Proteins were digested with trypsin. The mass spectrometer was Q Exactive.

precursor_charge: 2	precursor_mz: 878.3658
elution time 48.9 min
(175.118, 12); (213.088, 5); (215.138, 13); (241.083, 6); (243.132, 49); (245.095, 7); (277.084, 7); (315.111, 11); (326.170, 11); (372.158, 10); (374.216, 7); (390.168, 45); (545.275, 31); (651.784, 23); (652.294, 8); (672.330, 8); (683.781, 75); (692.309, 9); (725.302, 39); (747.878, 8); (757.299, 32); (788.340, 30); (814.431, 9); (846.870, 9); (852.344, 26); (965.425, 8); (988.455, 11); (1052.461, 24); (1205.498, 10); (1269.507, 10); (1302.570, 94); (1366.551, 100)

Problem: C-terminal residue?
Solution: Arginine, i.e. R.

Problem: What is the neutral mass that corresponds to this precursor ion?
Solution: With 1.00728 as the proton mass, (m/z − 1.00728) × 2 = 1754.717 Da.

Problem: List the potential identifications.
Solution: IEM(ox)PGC(cam)SLC(cam)M(ox)GNQAR
Assignment confidence: 99%

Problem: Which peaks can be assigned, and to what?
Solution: 175.12: y(1), 215.14: a(2), 243.13: b(2), 245.10: int M(ox)P, 277.08: int EM(ox), 315.11: int PGC(cam), 326.17: b(3)-64, 372.16: b(3)-18, 374.22: y(3), 390.17: b(3), 545.28: y(5), 651.78: y(12)-64^2, 683.78: y(12)^2, 692.31: y(6), 725.30: y(13)-64^2, 757.30: y(13)^2, 788.34: y(7)-64, 852.34: y(7), 965.43: y(8), 988.46: y(9)-64, 1052.46: y(9), 1269.51: y(11), 1302.57: y(12)-64, 1366.55: y(12)

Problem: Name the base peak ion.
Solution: The peak at m/z 1366.551 is the ion y(12), which here means the last 12 residues (PGCSLCMGNQAR), charge 1+.

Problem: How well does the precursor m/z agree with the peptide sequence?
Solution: theoretical_mz=878.3677; error=-2.2 ppm.